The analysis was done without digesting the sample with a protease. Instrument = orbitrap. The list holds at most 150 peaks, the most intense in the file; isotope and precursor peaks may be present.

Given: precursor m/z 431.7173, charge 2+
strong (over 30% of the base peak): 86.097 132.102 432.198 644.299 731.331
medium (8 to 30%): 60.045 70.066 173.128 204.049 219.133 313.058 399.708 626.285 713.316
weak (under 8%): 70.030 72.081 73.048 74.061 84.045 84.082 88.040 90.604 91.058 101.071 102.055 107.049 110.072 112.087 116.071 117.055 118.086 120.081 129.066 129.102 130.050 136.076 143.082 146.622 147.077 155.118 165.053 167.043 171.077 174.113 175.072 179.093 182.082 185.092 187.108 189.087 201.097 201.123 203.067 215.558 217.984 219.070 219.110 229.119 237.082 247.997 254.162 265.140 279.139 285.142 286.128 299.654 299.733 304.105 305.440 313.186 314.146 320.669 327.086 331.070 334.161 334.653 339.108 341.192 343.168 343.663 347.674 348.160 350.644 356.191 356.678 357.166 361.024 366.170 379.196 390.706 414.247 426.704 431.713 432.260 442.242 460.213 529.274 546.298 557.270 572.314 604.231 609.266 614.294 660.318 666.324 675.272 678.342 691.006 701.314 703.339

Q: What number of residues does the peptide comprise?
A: The peptide is 8 residues long.

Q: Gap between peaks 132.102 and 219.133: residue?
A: Peak-to-peak difference 87.031; matches serine (S), residue mass 87.032.

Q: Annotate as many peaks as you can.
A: 60.05 is a1 | 70.07 is imm P | 74.06 is imm T | 86.10 is imm L/I | 88.04 is imm D | 112.09 is imm R-NH3 | 132.10 is y1 | 171.08 is int(TS-H2O) | 175.07 is int(SD-CO) | 185.09 is b2 | 189.09 is int(TS) | 201.12 is y2-H2O | 203.07 is int(SD) | 219.13 is y2 | 254.16 is int(PR) | 265.14 is b5^2+ | 334.16 is y3 | 341.19 is b3 | 357.17 is b7-H2O^2+ | 366.17 is b7^2+ | 379.20 is y7-H2O^2+ | 414.25 is a4 | 442.24 is b4 | 460.21 is int(RTSD) | 529.27 is b5 | 557.27 is int(PRTSD) | 626.29 is b6-H2O | 644.30 is b6 | 678.34 is y6 | 703.34 is a7 | 713.32 is b7-H2O | 731.33 is b7

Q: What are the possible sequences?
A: SPRTSDSL [0.95]

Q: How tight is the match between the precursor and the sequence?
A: The m/z calculates to 431.7169, so the error is +1.0 ppm.